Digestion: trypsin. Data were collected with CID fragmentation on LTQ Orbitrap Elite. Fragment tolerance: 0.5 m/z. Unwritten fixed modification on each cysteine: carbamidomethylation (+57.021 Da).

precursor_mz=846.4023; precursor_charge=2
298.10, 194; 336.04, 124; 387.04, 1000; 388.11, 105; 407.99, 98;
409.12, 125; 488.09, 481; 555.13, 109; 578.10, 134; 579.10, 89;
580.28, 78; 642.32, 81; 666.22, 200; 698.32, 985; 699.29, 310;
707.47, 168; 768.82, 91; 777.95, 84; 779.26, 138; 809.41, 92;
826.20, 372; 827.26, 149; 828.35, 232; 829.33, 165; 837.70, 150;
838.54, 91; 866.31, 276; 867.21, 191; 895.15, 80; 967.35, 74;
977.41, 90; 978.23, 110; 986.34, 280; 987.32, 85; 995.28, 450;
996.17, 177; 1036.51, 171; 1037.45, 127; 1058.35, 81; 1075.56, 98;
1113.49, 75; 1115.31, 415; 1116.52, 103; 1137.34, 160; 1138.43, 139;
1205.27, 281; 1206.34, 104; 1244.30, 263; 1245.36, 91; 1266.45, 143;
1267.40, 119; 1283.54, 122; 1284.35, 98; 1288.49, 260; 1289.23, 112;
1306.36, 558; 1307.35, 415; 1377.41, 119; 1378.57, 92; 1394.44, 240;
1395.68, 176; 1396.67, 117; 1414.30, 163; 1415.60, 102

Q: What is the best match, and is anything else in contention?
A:
#1 HCQETGLSLSGLMMK (high)

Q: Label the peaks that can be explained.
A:
298.10,b2+
407.99,b3-H2O+
409.12,y3+
555.13,b4+
666.22,y6+
698.32,y13++
777.95,y14++
779.26,y7+
826.20,b7+
827.26,b7+ isotope
866.31,y8+
867.21,y8+ isotope
895.15,b8-H2O+
1036.51,y10+
1037.45,y10+ isotope
1113.49,b10+
1137.34,y11+
1138.43,y11+ isotope
1266.45,y12+ or b12-NH3+
1283.54,b12+
1284.35,b12+ isotope
1394.44,y13+

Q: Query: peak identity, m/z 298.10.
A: Ion: b2+. m/z: 298.10. Corresponds to the first 2 residues (HC), charge 1+.

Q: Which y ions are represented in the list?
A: y3, y6, y7, y8, y10, y11, y13 and y14.